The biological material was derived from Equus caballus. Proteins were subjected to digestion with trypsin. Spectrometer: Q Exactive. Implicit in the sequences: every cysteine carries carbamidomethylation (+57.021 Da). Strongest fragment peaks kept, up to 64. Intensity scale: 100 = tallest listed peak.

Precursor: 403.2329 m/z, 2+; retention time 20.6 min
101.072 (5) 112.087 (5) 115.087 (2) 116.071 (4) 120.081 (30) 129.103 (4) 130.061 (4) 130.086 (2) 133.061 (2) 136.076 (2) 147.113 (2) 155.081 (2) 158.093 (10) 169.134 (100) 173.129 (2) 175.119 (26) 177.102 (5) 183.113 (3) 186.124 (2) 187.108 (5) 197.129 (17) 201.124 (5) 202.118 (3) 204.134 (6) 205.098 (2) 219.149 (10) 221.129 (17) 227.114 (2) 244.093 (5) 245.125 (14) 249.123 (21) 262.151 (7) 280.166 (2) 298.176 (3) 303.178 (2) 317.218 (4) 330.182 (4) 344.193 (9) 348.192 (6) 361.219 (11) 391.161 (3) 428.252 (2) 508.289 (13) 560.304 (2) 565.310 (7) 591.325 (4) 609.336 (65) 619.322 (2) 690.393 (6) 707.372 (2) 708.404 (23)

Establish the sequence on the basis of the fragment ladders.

Precursor record: m/z 403.2329 | charge 2+ | neutral mass 804.451 Da.

Here is the y series, read from the C-terminus and starting from water plus a proton (19.018):
y1 175.119: +156.101 = R
y2 262.151: +87.032 = S
y3 361.219: +99.068 = V
y4 508.289: +147.070 = F
y5 609.336: +101.047 = T
y6 708.404: +99.068 = V
End of the y ladder to MH+: 97.05 = P

Take a proton (1.007) as the start and read the b series from the N-terminus:
b2 197.129: +196.122 = perhaps P + V (order unknown)
b3 298.176: +101.047 = T

Matched peptide: PVTFVSR. Calculated mass: 804.449 Da.

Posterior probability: 98%
Identified fragments: 175.119 = y1; 262.151 = y2; 361.219 = y3; 508.289 = y4; 609.336 = y5; 708.404 = y6; 197.129 = b2; 298.176 = b3; 158.093 = y1-NH3; 245.125 = y2-NH3; 344.193 = y3-NH3; 591.325 = y5-H2O; 690.393 = y6-H2O; 280.166 = b3-H2O; 169.134 = a2; 173.129 = int VT-CO; 183.113 = int VT-H2O; 187.108 = int VS; 201.124 = int VT; 221.129 = int TF-CO; 249.123 = int TF; 330.182 = int VTF-H2O; 348.192 = int VTF; 112.087 = R-NH3 immonium; 120.081 = F immonium